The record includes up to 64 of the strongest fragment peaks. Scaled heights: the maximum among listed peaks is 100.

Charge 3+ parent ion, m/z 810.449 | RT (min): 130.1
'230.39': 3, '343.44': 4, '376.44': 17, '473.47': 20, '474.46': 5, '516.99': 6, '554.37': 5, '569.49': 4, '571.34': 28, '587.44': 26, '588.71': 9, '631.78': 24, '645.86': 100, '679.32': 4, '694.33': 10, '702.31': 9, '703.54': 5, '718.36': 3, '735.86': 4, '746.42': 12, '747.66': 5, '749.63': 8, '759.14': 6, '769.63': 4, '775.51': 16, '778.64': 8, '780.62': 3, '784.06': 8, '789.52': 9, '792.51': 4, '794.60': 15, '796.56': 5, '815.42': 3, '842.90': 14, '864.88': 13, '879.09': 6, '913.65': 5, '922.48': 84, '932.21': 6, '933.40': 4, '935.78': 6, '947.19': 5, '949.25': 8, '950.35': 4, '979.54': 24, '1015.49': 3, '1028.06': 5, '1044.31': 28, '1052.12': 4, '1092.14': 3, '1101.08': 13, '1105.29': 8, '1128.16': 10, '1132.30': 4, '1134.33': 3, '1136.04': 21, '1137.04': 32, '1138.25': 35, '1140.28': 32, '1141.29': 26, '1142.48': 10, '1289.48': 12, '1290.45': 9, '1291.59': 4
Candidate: (tmt)-IGC(cam)GEWK(tmt)PPMIDNPK(tmt), 99%
Formula: C101[13C]12H180N23[15N]3O28S2 | Theoretical neutral mass: 2428.3215 Da | Bonds covered: 12 of 14 | Residues the ladder does not order: G4-E5, P9-M10
Annotated peaks:
645.86  b7++
922.48  b12++
1044.31  y14++
587.44  y3
473.47  y2
376.44  y1
842.90  y10++
864.88  b11++
746.42  b5
694.33  b8++
702.31  y4
749.63  y9++
935.78  y12++
474.46  y2 isotope
569.49  y3-H2O
343.44  b1
815.42  y5
1015.49  y13++

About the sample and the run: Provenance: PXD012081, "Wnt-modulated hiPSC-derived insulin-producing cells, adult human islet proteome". Organism(s): Homo sapiens. Sample conditions: run type: fraction series; material: hiPSC-derived pancreatic endocrine cells and adult pancreatic islets (mixed in TMT pool); extract: basic pH reversed-phase peptide fraction. The protease here was trypsin. Which instrument and fragmentation? Orbitrap Fusion and CID. MS2 resolution: low (0.5 m/z tolerance).